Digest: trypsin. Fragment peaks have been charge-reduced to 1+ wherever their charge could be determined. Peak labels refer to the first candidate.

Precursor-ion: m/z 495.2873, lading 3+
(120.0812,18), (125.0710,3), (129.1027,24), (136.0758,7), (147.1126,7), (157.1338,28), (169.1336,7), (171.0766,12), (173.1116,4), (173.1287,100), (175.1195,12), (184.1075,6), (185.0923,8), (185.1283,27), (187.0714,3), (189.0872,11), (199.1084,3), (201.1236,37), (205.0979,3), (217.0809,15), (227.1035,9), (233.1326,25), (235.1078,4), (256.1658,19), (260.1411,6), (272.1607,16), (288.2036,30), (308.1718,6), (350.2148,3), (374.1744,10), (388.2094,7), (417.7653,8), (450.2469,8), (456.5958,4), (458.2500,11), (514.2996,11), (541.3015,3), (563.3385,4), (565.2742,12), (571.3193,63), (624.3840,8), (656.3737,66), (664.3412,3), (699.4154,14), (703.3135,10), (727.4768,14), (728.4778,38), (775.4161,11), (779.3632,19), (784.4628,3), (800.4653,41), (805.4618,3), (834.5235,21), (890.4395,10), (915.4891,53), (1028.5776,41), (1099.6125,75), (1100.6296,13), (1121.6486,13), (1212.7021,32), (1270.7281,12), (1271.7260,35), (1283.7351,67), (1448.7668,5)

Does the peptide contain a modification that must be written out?
No modification to report.

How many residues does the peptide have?
14 residues in total.

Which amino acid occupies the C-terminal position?
Arginine (R).

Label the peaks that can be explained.
175.1195: y(1) +R, 288.2036: y(2) +I, 514.2996: y(4) +PE, 571.3193: y(5) +G, 699.4154: y(6) +K, 350.2148: y(6) 2+, 800.4653: y(7) +T, 915.4891: y(8) +D, 458.2500: y(8) 2+, 1028.5776: y(9) +L, 1099.6125: y(10) +A, 1212.7021: y(11) +I, 1283.7351: y(12) +A, 201.1236: b(2) +SL, 272.1607: b(3) +A, 541.3015: y(10)-H2O 2+, 173.1287: a(2), 157.1338: int. LA-CO, 185.1283: int. LA, 189.0872: int. DT-CO, 199.1084: int. PE-CO, 217.0809: int. DT, 227.1035: int. PE, 256.1658: int. AIA

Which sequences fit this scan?
SLAIALDTKGPEIR (confidence 0.99)